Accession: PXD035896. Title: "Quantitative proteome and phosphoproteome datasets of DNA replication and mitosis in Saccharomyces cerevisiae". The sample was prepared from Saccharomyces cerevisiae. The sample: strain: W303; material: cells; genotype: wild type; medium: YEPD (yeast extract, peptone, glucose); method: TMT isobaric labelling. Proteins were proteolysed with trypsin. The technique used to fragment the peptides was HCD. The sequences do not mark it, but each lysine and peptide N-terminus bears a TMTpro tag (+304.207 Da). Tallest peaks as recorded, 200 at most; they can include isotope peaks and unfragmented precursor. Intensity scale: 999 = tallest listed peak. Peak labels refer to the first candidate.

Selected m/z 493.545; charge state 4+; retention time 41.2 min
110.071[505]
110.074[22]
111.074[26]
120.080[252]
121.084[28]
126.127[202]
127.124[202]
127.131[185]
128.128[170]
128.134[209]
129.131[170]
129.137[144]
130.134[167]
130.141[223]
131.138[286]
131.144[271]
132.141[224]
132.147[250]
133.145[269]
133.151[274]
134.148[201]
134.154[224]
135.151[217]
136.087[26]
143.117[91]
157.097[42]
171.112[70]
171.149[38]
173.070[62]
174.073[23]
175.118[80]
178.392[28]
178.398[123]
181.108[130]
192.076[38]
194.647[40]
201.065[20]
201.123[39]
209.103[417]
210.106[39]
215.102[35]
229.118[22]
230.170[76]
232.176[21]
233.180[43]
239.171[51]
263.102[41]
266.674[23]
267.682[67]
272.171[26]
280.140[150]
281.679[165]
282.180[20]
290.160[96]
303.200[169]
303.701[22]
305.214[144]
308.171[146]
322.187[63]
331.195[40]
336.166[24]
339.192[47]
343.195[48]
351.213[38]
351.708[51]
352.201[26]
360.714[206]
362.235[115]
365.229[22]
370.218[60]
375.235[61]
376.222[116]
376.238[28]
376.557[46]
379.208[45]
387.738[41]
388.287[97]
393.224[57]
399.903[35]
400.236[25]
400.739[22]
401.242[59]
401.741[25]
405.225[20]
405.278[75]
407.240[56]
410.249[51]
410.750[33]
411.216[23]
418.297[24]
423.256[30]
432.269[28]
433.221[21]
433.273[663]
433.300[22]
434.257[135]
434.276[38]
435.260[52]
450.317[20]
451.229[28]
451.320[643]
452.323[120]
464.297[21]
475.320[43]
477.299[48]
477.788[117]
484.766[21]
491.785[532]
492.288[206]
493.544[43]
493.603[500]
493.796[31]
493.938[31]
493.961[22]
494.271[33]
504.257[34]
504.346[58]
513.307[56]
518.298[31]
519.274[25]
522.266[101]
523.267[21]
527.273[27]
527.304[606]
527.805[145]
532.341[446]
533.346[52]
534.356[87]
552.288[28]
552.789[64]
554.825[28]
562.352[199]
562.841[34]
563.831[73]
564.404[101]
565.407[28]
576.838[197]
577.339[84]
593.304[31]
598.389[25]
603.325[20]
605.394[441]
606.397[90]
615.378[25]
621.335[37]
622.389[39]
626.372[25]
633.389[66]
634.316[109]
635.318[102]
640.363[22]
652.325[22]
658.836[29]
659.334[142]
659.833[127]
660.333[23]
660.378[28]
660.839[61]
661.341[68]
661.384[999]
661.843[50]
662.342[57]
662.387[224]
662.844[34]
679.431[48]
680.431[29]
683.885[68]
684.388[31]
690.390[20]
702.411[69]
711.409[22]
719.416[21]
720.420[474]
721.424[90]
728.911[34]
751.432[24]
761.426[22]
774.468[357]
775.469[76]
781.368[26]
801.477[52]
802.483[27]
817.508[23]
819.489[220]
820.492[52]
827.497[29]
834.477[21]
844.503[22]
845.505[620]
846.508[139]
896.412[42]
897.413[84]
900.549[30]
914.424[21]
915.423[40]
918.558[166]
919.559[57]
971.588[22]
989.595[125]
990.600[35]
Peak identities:
110.071: Imm-H
111.074: Imm-H isotope
126.127: reporter
127.124: reporter
127.131: reporter
128.128: reporter
128.134: reporter
129.131: reporter
129.137: reporter
130.134: reporter
130.141: reporter
131.138: reporter
131.144: reporter
132.141: reporter
132.147: reporter
133.145: reporter
133.151: reporter
134.148: reporter
134.154: reporter
135.151: reporter
143.117: int AV-CO
171.112: int AV
181.108: int AH-CO
201.123: int VE-CO
209.103: int AH
210.106: int AH isotope
215.102: int VD
229.118: int VE
267.682: y2++
280.140: int AHA
303.200: y3++
303.701: y3++ isotope
305.214: whole tag
308.171: int HAV
322.187: int LAH
351.708: y4-H2O++
352.201: y4-NH3++
360.714: y4++
362.235: b1+
376.222: y8+++
376.557: y8+++ isotope
379.208: int AHAV
393.224: int LAHA
399.903: y9+++
400.236: y9+++ isotope
401.242: y5-H2O++
401.741: y5-H2O++ isotope
405.278: a2+
407.240: int HAVV
410.249: y5++
410.750: y5++ isotope
433.273: b2+
434.276: b2+ isotope
451.229: int ELAH
451.320: y1+
452.323: y1+ isotope
491.785: b7++
492.288: b7++ isotope
493.544: p++++
493.796: p++++ isotope
504.346: a3+
518.298: b8-H2O++
527.304: b8++
527.805: b8++ isotope
532.341: b3+
533.346: b3+ isotope
534.356: y2+
554.825: y8-H2O++
563.831: y8++
576.838: b9++
577.339: b9++ isotope
605.394: y3+
606.397: y3+ isotope
626.372: b10++
633.389: a4+
661.384: b4+
662.387: b4+ isotope
683.885: b11++
684.388: b11++ isotope
702.411: y4-H2O+
711.409: y11-H2O++
720.420: y4+
721.424: y4+ isotope
761.426: y12-NH3++
774.468: b5+
775.469: b5+ isotope
801.477: y5-H2O+
802.483: y5-H2O+ isotope
817.508: a6+
819.489: y5+
820.492: y5+ isotope
827.497: b6-H2O+
845.505: b6+
846.508: b6+ isotope
900.549: y6-H2O+
918.558: y6+
919.559: y6+ isotope
971.588: y7-H2O+
989.595: y7+
990.600: y7+ isotope
Rank 1: GAVELAHAVVDAT[Dehydrated]K, probable, 90%
Formula: C76[13C]14H149N19[15N]4O25
Monoisotopic mass: 1970.1446 Da
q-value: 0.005
Taxon: Saccharomyces cerevisiae
Order not fixed by the main ion series: none